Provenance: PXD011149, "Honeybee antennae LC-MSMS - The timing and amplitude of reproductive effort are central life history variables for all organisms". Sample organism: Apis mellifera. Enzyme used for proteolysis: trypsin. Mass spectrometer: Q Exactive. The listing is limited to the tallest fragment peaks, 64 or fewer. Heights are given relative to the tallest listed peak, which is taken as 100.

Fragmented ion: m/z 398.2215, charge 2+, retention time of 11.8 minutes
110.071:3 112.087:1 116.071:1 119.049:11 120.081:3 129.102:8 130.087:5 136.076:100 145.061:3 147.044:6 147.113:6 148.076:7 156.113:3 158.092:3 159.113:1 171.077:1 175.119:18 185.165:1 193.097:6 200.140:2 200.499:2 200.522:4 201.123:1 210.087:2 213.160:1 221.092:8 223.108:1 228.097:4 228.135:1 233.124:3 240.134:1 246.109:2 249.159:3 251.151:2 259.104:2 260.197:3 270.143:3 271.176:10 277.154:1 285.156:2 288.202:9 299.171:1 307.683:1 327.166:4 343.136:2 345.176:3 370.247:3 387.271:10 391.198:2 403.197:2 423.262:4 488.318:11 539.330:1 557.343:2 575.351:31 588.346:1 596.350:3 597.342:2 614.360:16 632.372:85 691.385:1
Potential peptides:
1) YGSTVLR | 95%
Modifications: none
Calculated monoisotopic mass: 794.4287 Da
Explained intensity: 75%
Bond coverage: 6 of 6
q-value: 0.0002
Observed mass: 794.428 Da
Fragment ions:
110.071 3 ?
112.087 1 immonium R-NH3
116.071 1 ?
119.049 11 ?
120.081 3 ?
129.102 8 ?
130.087 5 ?
136.076 100 immonium Y
145.061 3 internal GS
147.044 6 ?
147.113 6 ?
148.076 7 ?
156.113 3 ?
158.092 3 y1-NH3
159.113 1 ?
171.077 1 ?
175.119 18 y1
185.165 1 internal VL-CO
193.097 6 a2
200.140 2 ?
200.499 2 ?
200.522 4 ?
201.123 1 internal TV
210.087 2 ?
213.160 1 internal VL
221.092 8 b2
223.108 1 ?
228.097 4 internal GST-H2O
228.135 1 ?
233.124 3 ?
240.134 1 ?
246.109 2 internal GST
249.159 3 ?
251.151 2 ?
259.104 2 ?
260.197 3 ?
270.143 3 ?
271.176 10 y2-NH3
277.154 1 ?
285.156 2 ?
288.202 9 y2
299.171 1 ?
307.683 1 y6-H2O++
327.166 4 ?
343.136 2 ?
345.176 3 internal GSTV
370.247 3 y3-NH3
387.271 10 y3
391.198 2 ?
403.197 2 ?
423.262 4 ?
488.318 11 y4
539.330 1 ?
557.343 2 y5-H2O
575.351 31 y5
588.346 1 ?
596.350 3 ?
597.342 2 ?
614.360 16 y6-H2O
632.372 85 y6
691.385 1 ?